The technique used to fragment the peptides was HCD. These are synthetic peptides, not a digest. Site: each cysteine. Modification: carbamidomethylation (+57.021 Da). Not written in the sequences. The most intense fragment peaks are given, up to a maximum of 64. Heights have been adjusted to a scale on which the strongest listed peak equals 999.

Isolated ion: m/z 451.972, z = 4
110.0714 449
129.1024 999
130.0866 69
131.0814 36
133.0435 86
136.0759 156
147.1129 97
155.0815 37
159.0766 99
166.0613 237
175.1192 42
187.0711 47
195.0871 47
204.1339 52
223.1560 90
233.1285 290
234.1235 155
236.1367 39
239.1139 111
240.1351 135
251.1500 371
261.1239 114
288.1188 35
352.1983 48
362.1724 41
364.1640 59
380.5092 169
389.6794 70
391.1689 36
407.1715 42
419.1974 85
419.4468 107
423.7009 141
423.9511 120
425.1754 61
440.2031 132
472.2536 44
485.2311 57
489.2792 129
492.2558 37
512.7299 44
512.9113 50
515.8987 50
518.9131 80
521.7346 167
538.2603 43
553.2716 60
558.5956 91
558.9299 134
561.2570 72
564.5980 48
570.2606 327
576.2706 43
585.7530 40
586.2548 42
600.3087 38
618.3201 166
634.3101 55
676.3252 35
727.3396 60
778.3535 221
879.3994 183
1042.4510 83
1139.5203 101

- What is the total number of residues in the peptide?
  15 amino acid residues.

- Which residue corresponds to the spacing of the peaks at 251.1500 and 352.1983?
  They sit 101.0483 apart, and that matches threonine (T) (residue mass 101.0477).

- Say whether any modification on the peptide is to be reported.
  Negative.

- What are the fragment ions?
  - 110.0714: imm(H)
- 129.1024: y1-H2O
- 130.0866: y1-NH3
- 131.0814: internal TG-CO
- 133.0435: imm(C(cam))
- 136.0759: imm(Y)
- 147.1129: y1
- 159.0766: internal TG
- 187.0711: internal GE
- 204.1339: y2
- 223.1560: a2
- 233.1285: internal PY-CO
- 236.1367: y4-H2O(2+)
- 239.1139: internal HT
- 251.1500: b2
- 261.1239: internal PY
- 288.1188: internal TGE
- 352.1983: b3
- 362.1724: internal PYT
- 380.5092: y9(3+)
- 389.6794: y6(2+)
- 423.7009: y14(4+)
- 423.9511: y14(4+) iso1
- 425.1754: internal HTGE
- 440.2031: y7(2+)
- 472.2536: y4-NH3
- 485.2311: y12(3+)
- 489.2792: y4
- 512.7299: y8-H2O(2+)
- 518.9131: y13(3+)
- 521.7346: y8(2+)
- 538.2603: b5
- 561.2570: y9-H2O(2+)
- 564.5980: y14(3+)
- 570.2606: y9(2+)
- 600.3087: y5-H2O
- 618.3201: y5
- 634.3101: y10(2+)
- 727.3396: y12(2+)
- 778.3535: y6
- 879.3994: y7
- 1139.5203: y9

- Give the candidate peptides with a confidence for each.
  IHTGEKPYTCEERGK
P(correct): 99%